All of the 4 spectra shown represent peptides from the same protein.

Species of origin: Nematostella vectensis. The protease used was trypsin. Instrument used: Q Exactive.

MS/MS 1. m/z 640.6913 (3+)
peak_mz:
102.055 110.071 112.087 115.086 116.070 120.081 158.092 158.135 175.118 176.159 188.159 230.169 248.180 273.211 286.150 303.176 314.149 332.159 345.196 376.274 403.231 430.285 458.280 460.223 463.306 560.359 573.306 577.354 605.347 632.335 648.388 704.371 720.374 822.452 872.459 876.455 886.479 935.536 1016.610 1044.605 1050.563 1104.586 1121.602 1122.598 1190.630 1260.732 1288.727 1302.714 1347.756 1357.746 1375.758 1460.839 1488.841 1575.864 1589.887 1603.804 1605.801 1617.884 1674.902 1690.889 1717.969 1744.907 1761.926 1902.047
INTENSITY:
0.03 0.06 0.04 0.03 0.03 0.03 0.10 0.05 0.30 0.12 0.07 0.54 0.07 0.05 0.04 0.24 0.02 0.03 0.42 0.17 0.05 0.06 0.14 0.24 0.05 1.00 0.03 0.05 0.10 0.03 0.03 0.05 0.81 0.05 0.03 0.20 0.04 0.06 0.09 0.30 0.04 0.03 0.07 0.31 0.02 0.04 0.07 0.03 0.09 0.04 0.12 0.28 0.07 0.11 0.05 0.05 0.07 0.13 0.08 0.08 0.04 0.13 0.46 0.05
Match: [TMT6plex]-N[Deamidated]DLGGK[TMT6plex]PFSLEGAR
Match confidence: 99%
Fragment annotation:
  175.118 y1
  303.176 y3
  632.335 y6
  876.455 y8
  1347.756 y11
  1460.839 y12
  1575.864 y13
  345.196 b1
  460.223 b2
  573.306 b3
  1044.605 b6
  1288.727 b8
  1375.758 b9
  1488.841 b10
  1617.884 b11
  1674.902 b12
  158.092 y1-NH3
  286.150 y3-NH3
  1357.746 b9-H2O
  1016.610 a6
  1260.732 a8
  1589.887 a11
  314.149 int(PFS-H2O)
  332.159 int(PFS)
  102.055 immonium E
  112.087 immonium R-NH3
  120.081 immonium F
  230.169 intact tag

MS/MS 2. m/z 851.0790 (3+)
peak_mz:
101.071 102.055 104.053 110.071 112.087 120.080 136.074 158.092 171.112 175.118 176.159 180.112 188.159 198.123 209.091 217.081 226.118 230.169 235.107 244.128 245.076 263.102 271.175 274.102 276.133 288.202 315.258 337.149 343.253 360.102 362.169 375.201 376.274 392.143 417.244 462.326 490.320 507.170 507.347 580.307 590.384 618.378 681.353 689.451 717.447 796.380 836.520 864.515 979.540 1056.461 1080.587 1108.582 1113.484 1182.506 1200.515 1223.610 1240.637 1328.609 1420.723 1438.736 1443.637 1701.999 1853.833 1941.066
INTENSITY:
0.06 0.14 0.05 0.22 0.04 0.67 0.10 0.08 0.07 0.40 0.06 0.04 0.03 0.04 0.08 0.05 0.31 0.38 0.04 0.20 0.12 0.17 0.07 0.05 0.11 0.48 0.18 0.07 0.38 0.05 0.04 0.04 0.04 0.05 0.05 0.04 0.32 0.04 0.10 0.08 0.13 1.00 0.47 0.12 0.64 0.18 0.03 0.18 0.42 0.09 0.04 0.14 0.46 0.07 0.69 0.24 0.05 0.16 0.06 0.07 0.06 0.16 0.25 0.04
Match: IFQVFDEDK[TMT6plex]SGEMDTYELR
Match confidence: 99%
Fragment annotation:
  175.118 y1
  288.202 y2
  417.244 y3
  580.307 y4
  681.353 y5
  796.380 y6
  1056.461 y8
  1113.484 y9
  1200.515 y10
  1438.736 b10
  158.092 y1-NH3
  271.175 y2-NH3
  1182.506 y10-H2O
  1420.723 b10-H2O
  1853.833 b14-NH3
  274.102 int(SGE)
  360.102 int(DED)
  362.169 int(VFD)
  375.201 int(FQV)
  392.143 int(FDE)
  507.170 int(FDED)
  101.071 immonium Q
  102.055 immonium E
  104.053 immonium M
  112.087 immonium R-NH3
  120.080 immonium F
  136.074 immonium Y
  230.169 intact tag

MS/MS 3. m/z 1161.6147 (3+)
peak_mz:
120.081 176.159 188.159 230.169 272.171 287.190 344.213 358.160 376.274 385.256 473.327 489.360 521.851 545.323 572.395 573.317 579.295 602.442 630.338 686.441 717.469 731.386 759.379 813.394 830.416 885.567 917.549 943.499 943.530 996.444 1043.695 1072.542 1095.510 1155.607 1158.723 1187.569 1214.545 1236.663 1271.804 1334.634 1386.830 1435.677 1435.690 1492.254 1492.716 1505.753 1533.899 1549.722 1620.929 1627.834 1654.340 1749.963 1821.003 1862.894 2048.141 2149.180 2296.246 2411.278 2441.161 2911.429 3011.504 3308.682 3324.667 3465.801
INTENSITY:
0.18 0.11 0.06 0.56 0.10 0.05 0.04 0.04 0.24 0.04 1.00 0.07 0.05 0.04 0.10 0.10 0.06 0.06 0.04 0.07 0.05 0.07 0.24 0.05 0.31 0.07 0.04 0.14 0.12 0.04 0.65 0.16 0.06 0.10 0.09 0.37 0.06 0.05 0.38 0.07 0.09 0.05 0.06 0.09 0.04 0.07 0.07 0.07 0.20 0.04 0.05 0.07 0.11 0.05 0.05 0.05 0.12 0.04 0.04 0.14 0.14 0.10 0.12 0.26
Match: [TMT6plex]-GGQTGEALEDFTGGLAESFDLN[Deamidated]K[TMT6plex]NVPK[TMT6plex]
Match confidence: 99%
Fragment annotation:
  376.274 y1
  473.327 y2
  572.395 y3
  686.441 y4
  1043.695 y5
  1158.723 y6
  1271.804 y7
  1386.830 y8
  1533.899 y9
  1620.929 y10
  1749.963 y11
  1821.003 y12
  2048.141 y15
  2149.180 y16
  2296.246 y17
  2411.278 y18
  287.190 b1
  344.213 b2
  573.317 b4
  630.338 b5
  759.379 b6
  830.416 b7
  943.499 b8
  1072.542 b9
  1187.569 b10
  1334.634 b11
  1435.690 b12
  1492.716 b13
  1549.722 b14
  1862.894 b17
  2911.429 b24
  1505.753 b25 2+
  813.394 b7-NH3
  545.323 a4
  731.386 a6
  1155.607 parent-H2O 3+
  358.160 int(LED)
  120.081 immonium F
  230.169 intact tag

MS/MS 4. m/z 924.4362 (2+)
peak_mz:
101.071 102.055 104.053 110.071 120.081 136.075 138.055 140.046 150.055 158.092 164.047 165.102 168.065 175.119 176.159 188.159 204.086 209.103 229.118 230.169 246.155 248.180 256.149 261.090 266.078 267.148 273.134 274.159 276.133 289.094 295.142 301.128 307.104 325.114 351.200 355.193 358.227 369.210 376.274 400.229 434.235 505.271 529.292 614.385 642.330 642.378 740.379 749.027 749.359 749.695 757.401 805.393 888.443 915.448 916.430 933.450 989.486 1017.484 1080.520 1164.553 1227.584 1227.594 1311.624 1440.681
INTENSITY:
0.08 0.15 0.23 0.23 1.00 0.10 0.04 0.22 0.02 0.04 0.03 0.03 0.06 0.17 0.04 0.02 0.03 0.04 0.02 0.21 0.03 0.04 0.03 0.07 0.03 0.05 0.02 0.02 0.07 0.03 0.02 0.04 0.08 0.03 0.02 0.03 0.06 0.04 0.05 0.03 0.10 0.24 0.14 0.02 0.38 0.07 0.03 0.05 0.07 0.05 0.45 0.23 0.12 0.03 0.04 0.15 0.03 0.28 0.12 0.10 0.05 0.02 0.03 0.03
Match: [TMT6plex]-DM[Oxidation]EFFQYHASTAR
Match confidence: 99%
Fragment annotation:
  175.119 y1
  246.155 y2
  434.235 y4
  505.271 y5
  642.330 y6
  805.393 y7
  933.450 y8
  1080.520 y9
  1227.594 y10
  158.092 y1-NH3
  915.448 y8-H2O
  916.430 y8-NH3
  209.103 int(HA)
  267.148 int(FF-CO)
  273.134 int(YH-CO)
  276.133 int(FQ)
  295.142 int(FF)
  301.128 int(YH)
  101.071 immonium Q
  102.055 immonium E
  104.053 immonium M
  110.071 immonium H
  120.081 immonium F
  136.075 immonium Y
  230.169 intact tag

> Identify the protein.
Uncharacterized protein (NEMVEDRAFT_v1g243450, A7S7W7).

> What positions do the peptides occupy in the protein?
GGQTGEALEDFTGGLAESFDLNKNVPK (169-195), DMEFFQYHASTAR (422-434), NDLGGKPFSLEGAR (542-555), IFQVFDEDKSGEMDTYELR (587-605).

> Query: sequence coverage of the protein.
The sequence coverage is 73 of 678 residues, equal to 11%.